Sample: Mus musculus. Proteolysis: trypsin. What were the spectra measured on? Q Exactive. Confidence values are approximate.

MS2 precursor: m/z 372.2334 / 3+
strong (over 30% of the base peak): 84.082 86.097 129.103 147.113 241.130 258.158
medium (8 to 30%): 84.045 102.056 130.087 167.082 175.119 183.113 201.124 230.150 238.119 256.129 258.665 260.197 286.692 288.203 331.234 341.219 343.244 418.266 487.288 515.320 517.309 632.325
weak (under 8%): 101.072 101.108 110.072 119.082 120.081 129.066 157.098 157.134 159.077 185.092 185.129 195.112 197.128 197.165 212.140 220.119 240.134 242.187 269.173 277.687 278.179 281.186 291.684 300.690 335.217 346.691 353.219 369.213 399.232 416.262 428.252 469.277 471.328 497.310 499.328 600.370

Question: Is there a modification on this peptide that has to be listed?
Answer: None to report.

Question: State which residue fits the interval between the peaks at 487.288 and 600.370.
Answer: Measured gap 113.082 versus residue mass 113.084: a match to leucine or isoleucine (L/I).

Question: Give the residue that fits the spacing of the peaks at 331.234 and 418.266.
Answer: Spacing 87.032 -> serine (S), residue mass 87.032.

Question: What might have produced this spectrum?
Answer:
1. TKKELPSALK, very strong, 99%

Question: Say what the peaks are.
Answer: {"86.10": "imm L/I", "129.10": "y1-H2O", "84.08": "imm K-NH3", "147.11": "y1", "515.32": "y5", "418.27": "y4", "130.09": "y1-NH3", "256.13": "internal PSA", "84.05": "imm E-H2O", "260.20": "y2", "201.12": "y4-NH3++", "238.12": "internal PSA-H2O", "341.22": "b3-NH3", "331.23": "y3", "230.15": "b2", "487.29": "b4", "102.06": "imm E", "369.21": "internal LPSA", "499.33": "internal KKEL", "469.28": "b4-H2O", "497.31": "y5-H2O", "291.68": "b5-H2O++", "600.37": "b5", "300.69": "b5++", "428.25": "b8++", "101.11": "imm K", "212.14": "b2-H2O", "242.19": "y2-H2O"}

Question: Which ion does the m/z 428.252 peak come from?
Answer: The ion at m/z 428.252 is b8++, corresponding to the first 8 residues (TKKELPSA), charge 2+.

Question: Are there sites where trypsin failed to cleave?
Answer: 2, C-terminal to K2 and K3.